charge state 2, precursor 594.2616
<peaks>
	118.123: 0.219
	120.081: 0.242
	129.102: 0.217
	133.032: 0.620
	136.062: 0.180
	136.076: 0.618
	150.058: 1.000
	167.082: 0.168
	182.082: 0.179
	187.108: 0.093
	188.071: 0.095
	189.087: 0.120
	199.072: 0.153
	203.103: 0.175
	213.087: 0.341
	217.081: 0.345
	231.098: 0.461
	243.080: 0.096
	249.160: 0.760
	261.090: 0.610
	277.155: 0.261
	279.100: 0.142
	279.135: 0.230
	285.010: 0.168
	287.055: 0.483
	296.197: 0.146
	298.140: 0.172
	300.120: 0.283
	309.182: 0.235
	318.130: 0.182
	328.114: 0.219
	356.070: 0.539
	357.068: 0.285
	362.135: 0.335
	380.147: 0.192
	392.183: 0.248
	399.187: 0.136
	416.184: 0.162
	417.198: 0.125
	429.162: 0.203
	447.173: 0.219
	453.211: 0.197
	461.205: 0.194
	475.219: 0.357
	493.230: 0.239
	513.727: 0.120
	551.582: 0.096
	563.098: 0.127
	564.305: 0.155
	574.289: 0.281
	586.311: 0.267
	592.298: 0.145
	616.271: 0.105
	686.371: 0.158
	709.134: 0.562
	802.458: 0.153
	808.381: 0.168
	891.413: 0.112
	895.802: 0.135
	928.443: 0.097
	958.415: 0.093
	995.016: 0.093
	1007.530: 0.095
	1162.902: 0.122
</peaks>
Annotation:
| m/z | ion |
|---|---|
| 150.058 | y1+ +M |
| 279.100 | y2+ +E |
| 380.147 | y3+ +T |
| 277.155 | b2+ +IY |
| 392.183 | b3+ +D |
| 493.230 | b4+ +T |
| 592.298 | b5+ +V |
| 808.381 | b7+ +TD |
| 261.090 | y2-H2O+ |
| 362.135 | y3-H2O+ |
| 475.219 | b4-H2O+ |
| 574.289 | b5-H2O+ |
| 891.413 | b8-H2O+ |
| 249.160 | a2+ |
| 564.305 | a5+ |
| 300.120 | int(TDT-H2O) |
| 318.130 | int(TDT) |
| 417.198 | int(DTVT) |
| 447.173 | int(TDTE) |
| 136.076 | Imm-Y |
Putative IDs: {"IYDTVTDTEM": "firm, 99%"}
Mods: none; Elemental formula: C50H78N10O21S; Monoisotopic mass: 1186.5064 Da; Precursor mass error: +1.9 ppm; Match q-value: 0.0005; Organism: Homo sapiens; Residues the ladder does not order: I1-Y2, T6-D7

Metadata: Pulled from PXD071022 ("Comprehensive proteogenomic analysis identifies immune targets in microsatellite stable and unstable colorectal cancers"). The sample under study is from Homo sapiens. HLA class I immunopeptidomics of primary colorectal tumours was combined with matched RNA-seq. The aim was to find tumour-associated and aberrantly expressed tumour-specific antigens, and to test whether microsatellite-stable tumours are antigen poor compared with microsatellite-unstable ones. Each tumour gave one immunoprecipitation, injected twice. No protease was added before measurement. Measured on Orbitrap Ascend.